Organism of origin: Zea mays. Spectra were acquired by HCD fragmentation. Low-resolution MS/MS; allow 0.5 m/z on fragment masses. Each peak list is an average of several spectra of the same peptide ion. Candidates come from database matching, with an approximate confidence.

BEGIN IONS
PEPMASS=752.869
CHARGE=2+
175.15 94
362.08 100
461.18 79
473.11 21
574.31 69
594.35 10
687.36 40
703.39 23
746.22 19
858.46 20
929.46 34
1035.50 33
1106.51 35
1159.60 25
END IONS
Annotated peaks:
362.08 y3+ +TNK
461.18 y4+ +V
574.31 y5+ +I
687.36 y6+ +I
929.46 y8+ +EL
1159.60 y10+ +DD
Possible sequences:
1) GQC(cam)DDELIIVTNK [almost certain]
Mods: carbamidomethylation on C3; Molecular formula: C62H105N17O24S; Share of listed intensity explained: 58%; Bond coverage: 6 of 12